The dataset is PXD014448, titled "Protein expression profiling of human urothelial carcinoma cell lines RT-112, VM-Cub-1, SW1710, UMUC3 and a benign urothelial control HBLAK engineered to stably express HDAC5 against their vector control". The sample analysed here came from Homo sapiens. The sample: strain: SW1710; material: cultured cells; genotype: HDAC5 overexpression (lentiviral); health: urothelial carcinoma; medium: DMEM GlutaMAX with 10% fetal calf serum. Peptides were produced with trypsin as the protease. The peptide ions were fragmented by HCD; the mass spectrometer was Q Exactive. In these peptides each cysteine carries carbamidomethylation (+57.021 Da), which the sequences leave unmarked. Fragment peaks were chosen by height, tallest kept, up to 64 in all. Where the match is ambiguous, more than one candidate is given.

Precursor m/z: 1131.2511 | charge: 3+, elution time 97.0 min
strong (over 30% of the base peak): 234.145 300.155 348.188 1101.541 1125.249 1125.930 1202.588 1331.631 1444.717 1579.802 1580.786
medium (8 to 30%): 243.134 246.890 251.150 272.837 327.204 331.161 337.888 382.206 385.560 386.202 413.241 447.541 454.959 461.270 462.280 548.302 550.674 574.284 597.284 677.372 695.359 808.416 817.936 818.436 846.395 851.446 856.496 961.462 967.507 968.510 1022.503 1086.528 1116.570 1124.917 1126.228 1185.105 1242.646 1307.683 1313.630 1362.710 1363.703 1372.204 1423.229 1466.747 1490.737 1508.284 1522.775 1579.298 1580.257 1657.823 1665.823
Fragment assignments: 234.145 [y_2], 300.155 [b_3], 331.161 [y_3-NH3], 348.188 [y_3], 386.202 [LNSA internal], 413.241 [b_4], 461.270 [y_4], 548.302 [y_5], 817.936 [y_15²⁺], 818.436 [y_15²⁺ M+1], 1022.503 [y_10], 1116.570 [b_10], 1124.917 [prec-H2O³⁺], 1125.249 [prec-NH3³⁺], 1185.105 [b_21²⁺], 1362.710 [b_25-H2O²⁺], 1579.298 [b_29²⁺], 1579.802 [b_29²⁺ M+1]
Candidate: GIEILTDMSRPVELSDRETLLNSATTSLNSK at M+1
Confidence: 0.35
Other contenders: GIEILTDMSRPVELSDRETLLN[+0.9840]SATTSLNSK 0.30; something else 0.35
A deamidated peptide is hard to tell from a heavier isotope of the unmodified one.